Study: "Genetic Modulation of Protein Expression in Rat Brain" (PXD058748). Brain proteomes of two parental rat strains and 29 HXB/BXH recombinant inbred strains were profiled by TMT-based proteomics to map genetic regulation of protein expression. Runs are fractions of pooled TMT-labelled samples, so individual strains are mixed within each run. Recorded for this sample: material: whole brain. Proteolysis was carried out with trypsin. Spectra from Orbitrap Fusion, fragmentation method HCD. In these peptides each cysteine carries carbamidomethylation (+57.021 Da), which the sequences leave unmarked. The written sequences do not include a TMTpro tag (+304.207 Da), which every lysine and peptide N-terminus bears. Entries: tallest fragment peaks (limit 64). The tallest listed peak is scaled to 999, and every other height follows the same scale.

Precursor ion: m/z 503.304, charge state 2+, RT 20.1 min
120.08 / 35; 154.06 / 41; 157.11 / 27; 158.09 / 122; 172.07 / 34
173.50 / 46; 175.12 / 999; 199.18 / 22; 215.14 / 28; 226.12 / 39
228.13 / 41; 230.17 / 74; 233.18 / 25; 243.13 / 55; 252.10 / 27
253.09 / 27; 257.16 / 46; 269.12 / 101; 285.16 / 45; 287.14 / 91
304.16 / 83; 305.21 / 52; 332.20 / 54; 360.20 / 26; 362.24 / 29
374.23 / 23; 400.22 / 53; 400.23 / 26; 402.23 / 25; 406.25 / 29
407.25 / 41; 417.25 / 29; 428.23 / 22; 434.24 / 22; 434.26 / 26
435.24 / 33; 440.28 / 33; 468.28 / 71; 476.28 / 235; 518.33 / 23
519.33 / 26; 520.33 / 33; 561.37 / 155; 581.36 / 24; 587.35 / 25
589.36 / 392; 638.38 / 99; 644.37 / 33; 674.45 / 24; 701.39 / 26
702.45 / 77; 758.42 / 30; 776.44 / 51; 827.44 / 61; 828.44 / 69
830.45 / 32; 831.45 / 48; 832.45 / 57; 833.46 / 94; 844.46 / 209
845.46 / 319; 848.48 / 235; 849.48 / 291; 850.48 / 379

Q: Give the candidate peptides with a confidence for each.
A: GGGLIER (confident, 99%)

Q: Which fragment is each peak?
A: [(157.11, "y1-H2O"), (158.09, "y1-NH3"), (175.12, "y1"), (228.13, "int GGL"), (287.14, "y2-NH3"), (304.16, "y2"), (305.21, "tag ion"), (362.24, "b1"), (400.22, "y3-NH3"), (417.25, "y3"), (476.28, "b3"), (561.37, "a4"), (587.35, "y5"), (589.36, "b4"), (644.37, "y6"), (674.45, "a5"), (702.45, "b5")]